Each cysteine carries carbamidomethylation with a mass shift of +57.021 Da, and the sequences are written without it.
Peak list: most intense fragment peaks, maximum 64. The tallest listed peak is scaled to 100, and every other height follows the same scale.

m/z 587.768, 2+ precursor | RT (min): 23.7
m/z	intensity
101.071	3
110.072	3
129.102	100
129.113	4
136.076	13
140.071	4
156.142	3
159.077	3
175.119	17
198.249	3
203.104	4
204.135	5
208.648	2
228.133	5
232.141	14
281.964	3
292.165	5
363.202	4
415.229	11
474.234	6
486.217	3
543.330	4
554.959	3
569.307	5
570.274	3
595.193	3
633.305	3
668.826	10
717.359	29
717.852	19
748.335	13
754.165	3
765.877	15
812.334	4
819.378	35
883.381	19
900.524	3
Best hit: YKAGFM(+15.99)NDGR
Match confidence: 90%
Could also be: n/a
PTMs: oxidation on M6; Elemental formula: C50H75N15O16S; Calculated monoisotopic mass: 1173.5237 Da; Intensity explained: 33%; Bond coverage: 4 of 9; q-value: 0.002; Observed mass: 1173.521 Da
Labelled peaks:
129.113	imm. R
136.076	imm. Y
175.119	y1
232.141	y2
292.165	b2
363.202	b3
748.335	y7-CH4SO
812.334	y7
819.378	y8-CH4SO
883.381	y8

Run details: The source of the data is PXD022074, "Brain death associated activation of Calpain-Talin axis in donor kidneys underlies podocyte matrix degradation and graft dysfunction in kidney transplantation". The specimen is from Homo sapiens. Sample details: run type: fraction series; material: kidney cortex biopsy, pooled; fraction: gel slice 06. Protease used: trypsin. Instrument = Q Exactive HF.